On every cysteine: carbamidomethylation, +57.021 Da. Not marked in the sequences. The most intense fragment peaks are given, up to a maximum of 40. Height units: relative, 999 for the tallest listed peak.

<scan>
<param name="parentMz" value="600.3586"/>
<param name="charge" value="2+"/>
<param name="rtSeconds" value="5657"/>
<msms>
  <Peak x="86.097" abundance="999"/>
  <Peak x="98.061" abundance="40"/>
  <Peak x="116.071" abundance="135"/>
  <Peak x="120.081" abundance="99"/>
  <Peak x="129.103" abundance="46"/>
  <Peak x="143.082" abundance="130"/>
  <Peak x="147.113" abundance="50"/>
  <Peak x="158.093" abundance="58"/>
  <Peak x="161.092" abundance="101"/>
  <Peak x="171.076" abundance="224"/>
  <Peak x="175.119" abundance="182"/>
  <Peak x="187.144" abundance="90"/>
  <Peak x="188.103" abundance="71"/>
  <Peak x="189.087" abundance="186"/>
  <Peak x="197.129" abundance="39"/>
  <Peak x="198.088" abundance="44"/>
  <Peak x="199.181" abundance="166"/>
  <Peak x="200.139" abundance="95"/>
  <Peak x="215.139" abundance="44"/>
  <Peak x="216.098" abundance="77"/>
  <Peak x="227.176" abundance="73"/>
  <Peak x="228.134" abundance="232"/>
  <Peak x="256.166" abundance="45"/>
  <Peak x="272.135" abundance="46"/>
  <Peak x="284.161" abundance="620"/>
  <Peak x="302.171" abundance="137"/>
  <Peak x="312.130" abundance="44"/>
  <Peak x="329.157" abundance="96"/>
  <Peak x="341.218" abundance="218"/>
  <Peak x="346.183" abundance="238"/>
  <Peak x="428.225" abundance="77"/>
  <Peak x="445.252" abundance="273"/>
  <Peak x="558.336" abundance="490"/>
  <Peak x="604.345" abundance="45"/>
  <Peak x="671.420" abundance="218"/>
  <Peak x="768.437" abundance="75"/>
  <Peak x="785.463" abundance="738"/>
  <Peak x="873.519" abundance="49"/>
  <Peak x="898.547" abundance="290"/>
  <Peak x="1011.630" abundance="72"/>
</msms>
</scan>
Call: STLINILVGNR, probability 0.99
Modifications: none
Theoretical neutral mass: 1198.7034 Da
Explained intensity: 87%
Bond coverage: 8 of 10
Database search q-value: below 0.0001
Order not fixed by the main ion series: S1-T2, G9-N10
Explained peaks: imm(L/I) (86.097), y1-NH3+ (158.093), a2+ (161.092), b2-H2O+ (171.076), y1+ (175.119), internal TL-CO (187.144), b2+ (189.087), internal TL-H2O (197.129), internal LI-CO (199.181), internal IN-CO (200.139), internal TL (215.139), internal LI (227.176), internal IN (228.134), y2-NH3+ (272.135), b3-H2O+ (284.161), b3+ (302.171), y3-NH3+ (329.157), internal LIN (341.218), y3+ (346.183), y4-NH3+ (428.225), y4+ (445.252), y5+ (558.336), y6+ (671.420), y7-NH3+ (768.437), y7+ (785.463), y8+ (898.547), y9+ (1011.630)

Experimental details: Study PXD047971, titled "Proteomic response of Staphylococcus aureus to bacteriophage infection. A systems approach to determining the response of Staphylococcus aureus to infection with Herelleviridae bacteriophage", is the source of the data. The sample comes from Staphylococcus aureus. Protease: trypsin. The spectra were recorded on Q Exactive HF.